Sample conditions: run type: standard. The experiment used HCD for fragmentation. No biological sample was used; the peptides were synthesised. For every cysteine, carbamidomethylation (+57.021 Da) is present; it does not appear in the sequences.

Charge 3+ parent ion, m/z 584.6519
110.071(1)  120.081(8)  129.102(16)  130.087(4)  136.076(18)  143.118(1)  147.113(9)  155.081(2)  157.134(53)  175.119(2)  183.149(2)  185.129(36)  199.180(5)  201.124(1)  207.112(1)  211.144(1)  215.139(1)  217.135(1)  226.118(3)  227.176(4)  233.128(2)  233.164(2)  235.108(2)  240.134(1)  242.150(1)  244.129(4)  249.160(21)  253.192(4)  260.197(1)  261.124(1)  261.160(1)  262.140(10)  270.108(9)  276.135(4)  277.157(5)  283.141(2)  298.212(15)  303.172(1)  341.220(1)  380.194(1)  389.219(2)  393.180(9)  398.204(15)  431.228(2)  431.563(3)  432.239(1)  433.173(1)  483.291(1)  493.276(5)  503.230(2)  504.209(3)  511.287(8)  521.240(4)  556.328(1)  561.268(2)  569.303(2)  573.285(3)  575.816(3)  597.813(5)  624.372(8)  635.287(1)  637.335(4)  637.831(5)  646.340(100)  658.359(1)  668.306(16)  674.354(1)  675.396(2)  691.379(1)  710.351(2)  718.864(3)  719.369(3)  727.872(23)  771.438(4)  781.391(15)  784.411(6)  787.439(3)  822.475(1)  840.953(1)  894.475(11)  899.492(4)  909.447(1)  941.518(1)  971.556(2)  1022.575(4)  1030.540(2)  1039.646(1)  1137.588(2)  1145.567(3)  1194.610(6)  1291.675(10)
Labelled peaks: 120.081 is imm F; 129.102 is y1-H2O; 130.087 is y1-NH3; 136.076 is imm Y; 147.113 is y1; 155.081 is int(PG); 157.134 is a2; 185.129 is b2; 199.180 is int(LL-CO); 227.176 is int(LL); 233.164 is int(IF-CO); 244.129 is y2-H2O; 249.160 is int(LY-CO); 261.124 is y4++; 261.160 is int(IF); 262.140 is y2; 270.108 is int(PGD); 276.135 is int(FQ); 277.157 is int(LY); 298.212 is b3; 389.219 is int(IFQ); 393.180 is y3; 398.204 is int(PGDK); 431.228 is int(LYPG); 433.173 is int(YPGD); 503.230 is y4-H2O; 504.209 is y4-NH3; 511.287 is int(PGDKI); 521.240 is y4; 569.303 is y9++; 597.813 is y10++; 624.372 is int(PGDKII); 637.335 is y11-H2O++; 637.831 is y11-NH3++; 646.340 is y11++; 668.306 is y5; 718.864 is y12-H2O++; 719.369 is y12-H2O++ iso1; 727.872 is y12++; 781.391 is y6; 784.411 is y13++; 840.953 is y14++; 894.475 is y7; 971.556 is b9; 1022.575 is y8; 1137.588 is y9; 1194.610 is y10; 1291.675 is y11
First choice: ALLYPGDKIIFQMDK (0.99)
Modifications: none; Molecular formula: C82H130N18O22S; Precursor mass error: +0.6 ppm; Cleavages seen: 14 of 14